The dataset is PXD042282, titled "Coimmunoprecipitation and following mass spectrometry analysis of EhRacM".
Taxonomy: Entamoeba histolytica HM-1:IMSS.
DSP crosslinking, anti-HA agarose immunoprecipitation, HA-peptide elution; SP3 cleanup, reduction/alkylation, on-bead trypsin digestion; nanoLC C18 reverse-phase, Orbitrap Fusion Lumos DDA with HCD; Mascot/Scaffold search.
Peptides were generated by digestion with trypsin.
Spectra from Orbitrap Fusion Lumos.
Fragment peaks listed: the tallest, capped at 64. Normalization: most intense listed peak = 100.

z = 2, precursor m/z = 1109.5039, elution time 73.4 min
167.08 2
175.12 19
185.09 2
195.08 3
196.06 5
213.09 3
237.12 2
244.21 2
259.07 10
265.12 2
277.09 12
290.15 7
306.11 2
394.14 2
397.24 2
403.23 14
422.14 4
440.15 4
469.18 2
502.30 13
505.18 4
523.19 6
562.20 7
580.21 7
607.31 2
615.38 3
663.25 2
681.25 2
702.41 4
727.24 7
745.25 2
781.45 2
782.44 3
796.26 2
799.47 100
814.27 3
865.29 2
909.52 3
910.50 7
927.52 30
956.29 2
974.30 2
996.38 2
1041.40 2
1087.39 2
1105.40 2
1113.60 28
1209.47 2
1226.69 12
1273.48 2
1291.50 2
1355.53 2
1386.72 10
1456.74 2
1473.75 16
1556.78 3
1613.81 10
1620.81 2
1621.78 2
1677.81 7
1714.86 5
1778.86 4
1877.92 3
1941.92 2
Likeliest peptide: EM[+15.9949]YTGM[+15.9949]SC[+57.0215]LWQPSLVIDR (0.99)
Modifications: oxidation on M2, oxidation on M6 and carbamidomethylation on C8 | Elemental formula: C95H148N24O31S3 | Monoisotopic mass: 2216.9904 Da | Share of listed intensity explained: 89% | Backbone bonds with an ion: 15 of 17 | Precursor neutral mass: 2216.993 Da
Ion assignments: {"175.12": "y1", "290.15": "y2", "403.23": "y3", "502.30": "y4", "615.38": "y5", "702.41": "y6", "799.47": "y7", "927.52": "y8", "1113.60": "y9", "1226.69": "y10", "1386.72": "y11", "1473.75": "y12", "1677.81": "y14", "1778.86": "y15", "1941.92": "y16", "277.09": "b2", "440.15": "b3", "745.25": "b6", "1105.40": "b9", "781.45": "y7-18", "782.44": "y7-17", "909.52": "y8-18", "910.50": "y8-17", "1556.78": "y13-64", "1613.81": "y14-64", "1714.86": "y15-64", "1877.92": "y16-64", "213.09": "b2-64", "259.07": "b2-18", "422.14": "b3-18", "523.19": "b4-18", "580.21": "b5-18", "681.25": "b6-64", "727.24": "b6-18", "814.27": "b7-18", "974.30": "b8-18", "1041.40": "b9-64", "1087.39": "b9-18", "1355.53": "b11-64", "167.08": "internal PS-18", "185.09": "internal PS", "237.12": "internal YT-28", "265.12": "internal YT", "306.11": "internal TGM[+15.9949]", "397.24": "internal PSLV", "469.18": "internal M[+15.9949]YTG"}